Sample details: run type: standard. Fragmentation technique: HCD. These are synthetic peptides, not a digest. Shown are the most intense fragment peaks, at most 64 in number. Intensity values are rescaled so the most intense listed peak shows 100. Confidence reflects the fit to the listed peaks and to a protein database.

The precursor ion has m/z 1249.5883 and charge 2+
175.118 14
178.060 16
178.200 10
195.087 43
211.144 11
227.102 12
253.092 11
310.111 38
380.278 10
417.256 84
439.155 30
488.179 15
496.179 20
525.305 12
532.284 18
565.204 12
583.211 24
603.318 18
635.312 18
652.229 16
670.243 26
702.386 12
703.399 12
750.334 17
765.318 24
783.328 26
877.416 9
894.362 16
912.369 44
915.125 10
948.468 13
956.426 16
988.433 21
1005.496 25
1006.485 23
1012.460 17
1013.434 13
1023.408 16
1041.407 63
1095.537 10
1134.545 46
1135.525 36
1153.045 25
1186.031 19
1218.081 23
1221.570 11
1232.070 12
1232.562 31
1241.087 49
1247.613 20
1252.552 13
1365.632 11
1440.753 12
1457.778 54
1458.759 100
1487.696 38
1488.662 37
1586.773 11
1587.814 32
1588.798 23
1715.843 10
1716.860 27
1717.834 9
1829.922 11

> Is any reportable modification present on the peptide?
Nope.

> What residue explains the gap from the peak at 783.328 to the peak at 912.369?
The distance between the peaks is 129.041, which fits the residue mass of glutamate (E), 129.043.

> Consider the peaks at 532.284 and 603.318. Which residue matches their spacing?
Gap: 71.034 | Match: alanine (A) | Residue mass: 71.037

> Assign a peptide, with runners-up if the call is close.
GHDEGSSLEEPLIESSEVADNRK
Posterior probability: 99%
Alternatives: none

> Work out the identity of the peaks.
417.256: y3, 1041.407: b10, 1457.778: y13, 1241.087: parent-NH3^2+, 1134.545: y10, 912.369: b9, 195.087: b2, 310.111: b3, 439.155: b4, 783.328: b8, 670.243: b7, 1005.496: y9, 583.211: b6, 765.318: b8-H2O, 1247.613: y11, 496.179: b5, 603.318: y5, 532.284: y4, 1023.408: b10-H2O, 652.229: b7-H2O, 894.362: b9-H2O, 1440.753: y13-NH3, 565.204: b6-H2O, 702.386: y6, 227.102: int(EP), 211.144: int(PL), 253.092: int(HD), 1586.773: y14, 1715.843: y15

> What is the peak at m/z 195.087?
The signal at m/z 195.087 corresponds to b2, namely the first 2 residues (GH), charge 1+.

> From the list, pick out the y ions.
y3, y4, y5, y6, y9, y10, y11, y13, y14 and y15.

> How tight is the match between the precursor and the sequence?
The calculated m/z comes out at 1249.5857, for an error of +2.1 ppm.